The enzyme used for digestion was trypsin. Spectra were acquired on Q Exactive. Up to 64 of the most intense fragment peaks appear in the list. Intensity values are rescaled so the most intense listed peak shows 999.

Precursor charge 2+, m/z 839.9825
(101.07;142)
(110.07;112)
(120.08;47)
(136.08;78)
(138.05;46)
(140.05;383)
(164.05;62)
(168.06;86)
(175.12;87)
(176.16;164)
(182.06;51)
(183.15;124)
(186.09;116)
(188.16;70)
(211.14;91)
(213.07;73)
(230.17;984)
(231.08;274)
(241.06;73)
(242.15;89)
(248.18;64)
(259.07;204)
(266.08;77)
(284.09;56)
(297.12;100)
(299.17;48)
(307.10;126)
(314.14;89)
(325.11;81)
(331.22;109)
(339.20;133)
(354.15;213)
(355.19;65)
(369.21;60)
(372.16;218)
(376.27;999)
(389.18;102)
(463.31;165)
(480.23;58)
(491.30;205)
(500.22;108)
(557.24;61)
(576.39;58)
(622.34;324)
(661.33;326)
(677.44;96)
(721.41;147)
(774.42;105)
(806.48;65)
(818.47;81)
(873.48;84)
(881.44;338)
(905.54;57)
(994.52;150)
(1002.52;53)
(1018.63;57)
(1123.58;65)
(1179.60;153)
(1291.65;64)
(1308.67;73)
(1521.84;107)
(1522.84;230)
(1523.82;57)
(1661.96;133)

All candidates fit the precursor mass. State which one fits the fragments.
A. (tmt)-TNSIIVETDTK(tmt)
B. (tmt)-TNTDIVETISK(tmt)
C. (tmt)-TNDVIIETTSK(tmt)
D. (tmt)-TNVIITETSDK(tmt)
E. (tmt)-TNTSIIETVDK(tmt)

The answer is B. The matched b and y ions number 2 for A, 12 for B, 3 for C, 3 for D and 3 for E.

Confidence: 0.99
Fragment matches: 230.17 [whole tag], 331.22 [b1], 376.27 [y1], 463.31 [y2], 576.39 [y3], 661.33 [b4], 677.44 [y4], 774.42 [b5], 806.48 [y5], 873.48 [b6], 905.54 [y6], 1002.52 [b7], 1018.63 [y7]